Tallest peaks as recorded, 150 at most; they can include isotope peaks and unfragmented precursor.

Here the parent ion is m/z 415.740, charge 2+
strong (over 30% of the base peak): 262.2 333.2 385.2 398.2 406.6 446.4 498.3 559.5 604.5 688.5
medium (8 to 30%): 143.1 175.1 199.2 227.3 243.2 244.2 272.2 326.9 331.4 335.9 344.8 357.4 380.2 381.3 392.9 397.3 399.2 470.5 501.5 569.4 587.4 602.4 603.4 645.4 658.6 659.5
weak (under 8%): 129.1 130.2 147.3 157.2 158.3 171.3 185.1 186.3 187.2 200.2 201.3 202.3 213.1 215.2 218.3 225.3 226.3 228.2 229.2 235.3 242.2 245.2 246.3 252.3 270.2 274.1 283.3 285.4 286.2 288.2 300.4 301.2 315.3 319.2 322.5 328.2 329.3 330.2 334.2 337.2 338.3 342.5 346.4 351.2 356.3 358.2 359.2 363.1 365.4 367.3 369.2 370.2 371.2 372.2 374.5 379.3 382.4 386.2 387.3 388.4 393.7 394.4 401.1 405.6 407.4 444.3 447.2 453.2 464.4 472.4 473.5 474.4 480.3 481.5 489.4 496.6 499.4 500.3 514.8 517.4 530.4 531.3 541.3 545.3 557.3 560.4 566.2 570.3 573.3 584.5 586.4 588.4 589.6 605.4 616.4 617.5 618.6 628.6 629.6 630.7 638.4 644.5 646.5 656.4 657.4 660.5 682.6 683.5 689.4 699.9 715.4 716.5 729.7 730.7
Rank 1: AAELLASR, 99%
Cleavages seen: 7 of 7
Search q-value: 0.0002
Protein: L-glutamate gamma-semialdehyde dehydrogenase (pruA, Q1CZZ5)
Location: 110-117
Protein's organism: Myxococcus xanthus
Stretches of unproven order: none
Assignments: 143.1 b2; 175.1 y1; 262.2 y2; 272.2 b3; 333.2 y3; 344.8 y6(2+); 380.2 y7(2+); 385.2 b4; 386.2 b4 iso1; 406.6 precursor-18(2+); 446.4 y4; 447.2 y4 iso1; 480.3 b5-18; 498.3 b5; 499.4 b5 iso1; 559.5 y5; 560.4 y5 iso1; 569.4 b6; 570.3 b6 iso1; 638.4 b7-18; 656.4 b7; 657.4 b7 iso1; 688.5 y6; 689.4 y6 iso1

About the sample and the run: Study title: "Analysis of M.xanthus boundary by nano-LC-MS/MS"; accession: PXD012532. Sample: Myxococcus xanthus DK 1622. Proteomics of Myxococcus xanthus colony boundaries formed between wild-type DK1622 and the incompatible immunity mutant ΔMXAN_0049 on agar plates. Cells from the boundary zone are compared with cells from non-boundary interaction zones (DK1622 against DK1622 and ΔMXAN_0049 against ΔMXAN_0049), with three biological replicates each. Sample details: strain: DK1622; material: colony cells from interaction zone; medium: CTT agar (1.5%); pairing: wild type with wild type (non-boundary); genotype: wild type. Digestion: trypsin. Instrument: LTQ Orbitrap Velos (fragmentation by CID). Fragment m/z values are accurate only to about 0.5.